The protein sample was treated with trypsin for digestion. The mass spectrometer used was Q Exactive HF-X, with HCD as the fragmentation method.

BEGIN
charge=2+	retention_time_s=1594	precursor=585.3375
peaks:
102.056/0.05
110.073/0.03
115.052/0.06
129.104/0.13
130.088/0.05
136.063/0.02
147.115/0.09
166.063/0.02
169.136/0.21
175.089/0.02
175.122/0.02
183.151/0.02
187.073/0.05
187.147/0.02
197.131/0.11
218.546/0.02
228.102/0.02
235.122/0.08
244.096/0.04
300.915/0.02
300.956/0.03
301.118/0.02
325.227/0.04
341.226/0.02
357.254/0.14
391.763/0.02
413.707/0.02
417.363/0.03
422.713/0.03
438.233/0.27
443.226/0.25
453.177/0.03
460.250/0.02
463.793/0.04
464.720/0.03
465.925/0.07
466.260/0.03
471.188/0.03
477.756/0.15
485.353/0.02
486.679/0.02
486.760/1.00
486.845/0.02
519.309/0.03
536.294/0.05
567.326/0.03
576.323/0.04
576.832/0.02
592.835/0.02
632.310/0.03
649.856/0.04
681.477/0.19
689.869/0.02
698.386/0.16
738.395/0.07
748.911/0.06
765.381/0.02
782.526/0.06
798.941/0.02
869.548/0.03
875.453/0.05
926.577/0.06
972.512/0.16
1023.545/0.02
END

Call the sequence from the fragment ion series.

The precursor appears at m/z 585.3375 with charge 2+; its neutral mass is 1168.660 Da.

Here is the y series, read from the C-terminus and starting from water plus a proton (19.018):
y1 147.115: +128.097 = K
y3 357.254: +210.139 = a gap that may be L/I + P (this step gives no order)
y4 485.353: +128.099 = K
y6 681.477: +196.124 = a gap that may be P + V (this step gives no order)
y7 782.526: +101.049 = T
y8 869.548: +87.022 = S
y9 926.577: +57.029 = G
How far from the last y ion to MH+? 243.09 = a gap that may be D + Q, or E + N, or G + W (this step gives no order)

Reading the b ions from the N-terminus, with a proton (1.007) as the start:
b 115.052: +114.045 = a gap consistent with N, or G + G
b 244.096: +129.044 = E
b 301.118: +57.022 = G
b 1023.545: +722.427 = a gap (residues unknown)
Delta (MH+ - H2O - last b): 128.11 = K

Result: {114.045}EGST{196.124}K{210.139}K, incomplete where a mass is shown.

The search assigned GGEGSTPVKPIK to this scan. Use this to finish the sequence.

GG accounts for the 114.045 gap (calc. 114.043).
PV accounts for the 196.124 gap (calc. 196.121).
PI accounts for the 210.139 gap (calc. 210.137).
Its calculated mass is 1168.645 Da, and the precursor gives 1168.660.

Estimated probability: 99%
Fragment matches:
mz,ion
681.477,y6
357.254,y3
129.104,y1-18
147.115,y1
926.577,y9
115.052,b2
782.526,y7
102.056,imm(E)
130.088,y1-17
463.793,y9^2
576.323,precursor-18^2
244.096,b3
325.227,int PVK
869.548,y8
471.188,b6-18
519.309,y10-18^2
485.353,y4
576.832,precursor-17^2
301.118,b4
1023.545,b11
391.763,y7^2